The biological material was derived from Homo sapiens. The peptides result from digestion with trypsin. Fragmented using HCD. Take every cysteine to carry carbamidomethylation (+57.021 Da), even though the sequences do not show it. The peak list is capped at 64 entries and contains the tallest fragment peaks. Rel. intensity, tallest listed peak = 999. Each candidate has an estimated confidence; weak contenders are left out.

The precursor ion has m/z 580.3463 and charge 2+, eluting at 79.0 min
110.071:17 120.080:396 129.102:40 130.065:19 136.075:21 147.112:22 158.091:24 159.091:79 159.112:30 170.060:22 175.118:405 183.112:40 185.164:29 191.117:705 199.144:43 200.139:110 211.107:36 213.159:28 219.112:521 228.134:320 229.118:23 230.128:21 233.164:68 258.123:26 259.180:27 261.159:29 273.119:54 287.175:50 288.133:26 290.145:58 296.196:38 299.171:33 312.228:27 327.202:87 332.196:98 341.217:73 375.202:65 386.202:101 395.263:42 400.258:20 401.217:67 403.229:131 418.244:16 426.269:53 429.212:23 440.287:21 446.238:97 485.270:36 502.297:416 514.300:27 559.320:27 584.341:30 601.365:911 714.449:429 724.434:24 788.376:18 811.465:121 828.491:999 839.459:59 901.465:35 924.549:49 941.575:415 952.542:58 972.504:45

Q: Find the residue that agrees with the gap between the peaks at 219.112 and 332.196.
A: The residue mass of leucine or isoleucine (L/I) is 113.084, which matches the gap of 113.084.

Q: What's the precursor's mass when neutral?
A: The value is 1158.678 Da, the product of (m/z − 1.00728) and 2.

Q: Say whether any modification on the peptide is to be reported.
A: No, none to report.

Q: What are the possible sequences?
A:
1. AFINIVVLDR - 99%

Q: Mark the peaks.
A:
Imm-F: 120.08
y1-NH3: 158.09
y1: 175.12
int IV-CO: 185.16
a2: 191.12
int VV: 199.14
int IN-CO: 200.14
int IV: 213.16
b2: 219.11
int IN: 228.13
int LD: 229.12
int FI-CO: 233.16
int FI: 261.16
y2-NH3: 273.12
y2: 290.15
int IVV: 312.23
int NIV: 327.20
b3: 332.20
int INI: 341.22
int FIN: 375.20
y3-NH3: 386.20
y3: 403.23
a4: 418.24
int NIVV: 426.27
b4-NH3: 429.21
int INIV: 440.29
b4: 446.24
y4-NH3: 485.27
y4: 502.30
b5: 559.32
y5-NH3: 584.34
y5: 601.37
y6: 714.45
y7-NH3: 811.47
y7: 828.49
y8-NH3: 924.55
y8: 941.58

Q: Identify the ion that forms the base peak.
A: m/z 828.491: y7, the last 7 residues (NIVVLDR), charge 1+.

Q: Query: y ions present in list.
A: y1, y2, y3, y4, y5, y6, y7 and y8.